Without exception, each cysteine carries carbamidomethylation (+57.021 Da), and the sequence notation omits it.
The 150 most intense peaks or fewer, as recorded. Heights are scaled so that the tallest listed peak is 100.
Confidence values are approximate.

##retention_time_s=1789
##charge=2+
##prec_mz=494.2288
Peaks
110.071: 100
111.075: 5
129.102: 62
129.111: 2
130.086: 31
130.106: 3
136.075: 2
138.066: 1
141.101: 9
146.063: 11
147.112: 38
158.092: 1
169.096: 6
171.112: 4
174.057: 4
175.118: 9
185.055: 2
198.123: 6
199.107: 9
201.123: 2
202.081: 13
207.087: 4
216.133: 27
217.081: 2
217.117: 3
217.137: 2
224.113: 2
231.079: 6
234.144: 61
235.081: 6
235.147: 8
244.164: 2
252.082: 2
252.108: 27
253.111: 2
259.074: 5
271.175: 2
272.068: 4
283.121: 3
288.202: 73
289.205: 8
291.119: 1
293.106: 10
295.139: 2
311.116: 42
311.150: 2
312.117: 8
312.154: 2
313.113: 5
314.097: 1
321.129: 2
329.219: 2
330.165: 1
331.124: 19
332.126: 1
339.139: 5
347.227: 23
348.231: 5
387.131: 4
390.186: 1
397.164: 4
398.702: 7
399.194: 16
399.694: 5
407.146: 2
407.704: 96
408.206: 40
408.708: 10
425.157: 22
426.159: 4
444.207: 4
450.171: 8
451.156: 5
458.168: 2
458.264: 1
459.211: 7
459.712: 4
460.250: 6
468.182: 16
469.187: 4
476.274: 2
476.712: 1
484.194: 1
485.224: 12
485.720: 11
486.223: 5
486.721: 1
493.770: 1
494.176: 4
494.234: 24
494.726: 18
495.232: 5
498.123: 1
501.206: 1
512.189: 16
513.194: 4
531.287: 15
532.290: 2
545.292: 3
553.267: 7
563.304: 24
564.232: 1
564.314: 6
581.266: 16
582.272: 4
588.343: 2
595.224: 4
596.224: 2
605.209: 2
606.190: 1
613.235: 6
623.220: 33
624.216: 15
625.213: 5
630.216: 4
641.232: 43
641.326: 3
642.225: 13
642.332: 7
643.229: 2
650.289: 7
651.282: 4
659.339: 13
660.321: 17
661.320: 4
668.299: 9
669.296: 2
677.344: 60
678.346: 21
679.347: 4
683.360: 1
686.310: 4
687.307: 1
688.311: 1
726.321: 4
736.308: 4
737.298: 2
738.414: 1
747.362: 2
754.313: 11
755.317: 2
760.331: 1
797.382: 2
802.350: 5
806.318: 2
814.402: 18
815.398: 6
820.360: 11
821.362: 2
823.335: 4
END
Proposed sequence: [Acetyl]-MHNSEISK [99%]
Modifications: acetylation on the N-terminus; Elemental formula: C40H66N12O15S; Precursor error: -6.2 ppm; Backbone bonds with an ion: 7 of 7; Observed mass: 986.443 Da; Residues whose order the peaks leave open: none
Explained peaks: 147.112 y1 +K, 234.144 y2 +S, 347.227 y3 +I, 476.274 y4 +E, 563.304 y5 +S, 677.344 y6 +N, 814.402 y7 +H, 407.704 y7^2, 174.057 b1 +[Acetyl]-M, 311.116 b2 +H, 425.157 b3 +N, 512.189 b4 +S, 641.232 b5 +E, 754.313 b6 +I, 129.102 y1-H2O, 130.086 y1-NH3, 216.133 y2-H2O, 217.117 y2-NH3, 329.219 y3-H2O, 458.264 y4-H2O, 545.292 y5-H2O, 659.339 y6-H2O, 660.321 y6-NH3, 797.382 y7-NH3, 398.702 y7-H2O^2, 399.194 y7-NH3^2, 293.106 b2-H2O, 407.146 b3-H2O, 623.220 b5-H2O, 736.308 b6-H2O, 823.335 b7-H2O, 146.063 a1, 283.121 a2, 397.164 a3, 484.194 a4, 613.235 a5, 726.321 a6, 485.224 precursor-H2O^2, 485.720 precursor-NH3^2, 201.123 internal IS, 202.081 internal NS, 217.081 internal SE, 224.113 internal HN-CO, 252.108 internal HN, 312.154 internal SEI-H2O, 313.113 internal NSE-H2O, 321.129 internal HNS-H2O, 330.165 internal SEI, 331.124 internal NSE, 339.139 internal HNS, 444.207 internal NSEI, 468.182 internal HNSE, 110.071 imm. H, 111.075 imm. H M+1, 130.106 y1-H2O M+1, 217.137 y2-H2O M+1, 235.147 y2 M+1, 253.111 internal HN M+1, 312.117 b2 M+1, 332.126 internal NSE M+1, 348.231 y3 M+1, 399.694 y7-NH3^2 M+1, 408.206 y7^2 M+1, 408.708 y7^2 M+2, 426.159 b3 M+1, 469.187 internal HNSE M+1, 486.223 precursor-NH3^2 M+1, 486.721 precursor-NH3^2 M+2, 513.194 b4 M+1, 661.320 y6-NH3 M+1, 678.346 y6 M+1, 679.347 y6 M+2, 755.317 b6 M+1, 815.398 y7 M+1

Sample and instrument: The sample comes from Homo sapiens. Proteins were digested with trypsin. The experiment used HCD for fragmentation.